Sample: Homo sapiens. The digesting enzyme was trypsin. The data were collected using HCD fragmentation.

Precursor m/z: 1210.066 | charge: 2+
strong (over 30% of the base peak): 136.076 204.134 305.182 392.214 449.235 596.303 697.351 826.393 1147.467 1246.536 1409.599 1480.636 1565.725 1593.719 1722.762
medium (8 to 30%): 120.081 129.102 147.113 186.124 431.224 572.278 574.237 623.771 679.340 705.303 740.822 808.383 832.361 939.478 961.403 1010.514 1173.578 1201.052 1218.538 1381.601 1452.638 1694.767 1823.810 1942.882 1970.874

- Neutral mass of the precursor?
  Neutral mass = 2 × (m/z − 1.00728) = 2418.117 Da.

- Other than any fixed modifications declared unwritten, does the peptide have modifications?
  No, there is none to report.

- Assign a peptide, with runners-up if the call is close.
  GGEATRMEEGEVYAIETFGSTGK
How sure: 0.99

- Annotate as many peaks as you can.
  120.081 -> immonium F | 129.102 -> y1-H2O | 136.076 -> immonium Y | 147.113 -> y1 | 186.124 -> y2-H2O | 204.134 -> y2 | 305.182 -> y3 | 392.214 -> y4 | 431.224 -> y5-H2O | 449.235 -> y5 | 572.278 -> b6 | 574.237 -> b11++ | 596.303 -> y6 | 623.771 -> b12++ | 679.340 -> y7-H2O | 697.351 -> y7 | 705.303 -> b13++ | 740.822 -> b14++ | 808.383 -> y8-H2O | 826.393 -> y8 | 832.361 -> b8 | 939.478 -> y9 | 961.403 -> b9 | 1010.514 -> y10 | 1147.467 -> b11 | 1173.578 -> y11 | 1201.052 -> p-H2O++ | 1218.538 -> a12 | 1246.536 -> b12 | 1381.601 -> a13 | 1409.599 -> b13 | 1452.638 -> a14 | 1480.636 -> b14 | 1565.725 -> a15 | 1593.719 -> b15 | 1694.767 -> a16 | 1722.762 -> b16 | 1823.810 -> b17 | 1942.882 -> a18 | 1970.874 -> b18

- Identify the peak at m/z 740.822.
  The m/z 740.822 peak is b14++, meaning the first 14 residues (GGEATRMEEGEVYA), charge 2+.

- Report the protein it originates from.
  Methionine aminopeptidase 2 (METAP2, P50579), residues 349 to 371.